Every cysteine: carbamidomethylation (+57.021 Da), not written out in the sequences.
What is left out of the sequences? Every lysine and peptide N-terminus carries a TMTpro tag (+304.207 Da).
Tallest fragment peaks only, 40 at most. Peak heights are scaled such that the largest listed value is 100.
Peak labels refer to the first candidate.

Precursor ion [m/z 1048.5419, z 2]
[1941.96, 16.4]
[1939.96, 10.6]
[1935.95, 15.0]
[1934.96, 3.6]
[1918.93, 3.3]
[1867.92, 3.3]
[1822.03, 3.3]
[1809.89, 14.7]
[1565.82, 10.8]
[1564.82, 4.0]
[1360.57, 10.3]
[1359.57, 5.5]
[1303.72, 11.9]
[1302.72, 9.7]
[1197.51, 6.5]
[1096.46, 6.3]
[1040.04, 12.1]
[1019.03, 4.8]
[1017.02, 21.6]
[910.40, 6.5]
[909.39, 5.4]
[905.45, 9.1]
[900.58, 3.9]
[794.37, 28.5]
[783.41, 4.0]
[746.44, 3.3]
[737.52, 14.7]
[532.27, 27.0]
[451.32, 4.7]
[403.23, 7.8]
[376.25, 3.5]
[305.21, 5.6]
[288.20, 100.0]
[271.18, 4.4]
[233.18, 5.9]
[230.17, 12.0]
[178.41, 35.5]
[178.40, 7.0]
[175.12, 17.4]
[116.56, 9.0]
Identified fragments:
y1 +R	175.12
y2 +L	288.20
y3 +D	403.23
y4 +E	532.27
y6 +FD	794.37
y7 +D	909.39
y11	1359.57
b1 +K	737.52
b2 +Y	900.58
b6	1302.72
b8 +FD	1564.82
y2-NH3	271.18
prec-NH3²⁺	1040.04
intact tag	305.21
b6 iso1	1303.72
Match: KYTGEDFDEDLR
ID confidence: confident, 99%
PTMs: only the fixed ones; Elemental formula: C80[13C]14H144N18[15N]4O31; Calculated monoisotopic mass: 2095.0719 Da; Intensity explained: 53%; Bonds covered: 8 of 11; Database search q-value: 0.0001; Protein: Cytoplasmic dynein 1 heavy chain 1 (DYNC1H1, Q14204); Residues: 2966-2977; Neutral mass: 2095.069 Da

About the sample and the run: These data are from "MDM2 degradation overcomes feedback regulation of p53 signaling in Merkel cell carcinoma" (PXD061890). The material is from Homo sapiens. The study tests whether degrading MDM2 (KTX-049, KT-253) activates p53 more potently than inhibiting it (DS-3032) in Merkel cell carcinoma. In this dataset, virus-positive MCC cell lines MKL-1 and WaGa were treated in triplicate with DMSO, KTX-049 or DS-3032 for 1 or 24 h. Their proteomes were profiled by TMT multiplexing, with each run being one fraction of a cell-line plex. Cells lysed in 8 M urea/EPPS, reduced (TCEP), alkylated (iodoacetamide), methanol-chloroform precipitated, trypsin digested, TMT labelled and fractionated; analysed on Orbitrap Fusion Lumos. The peptides come from proteins digested with trypsin. Instrument: Orbitrap Fusion Lumos (fragmentation by HCD).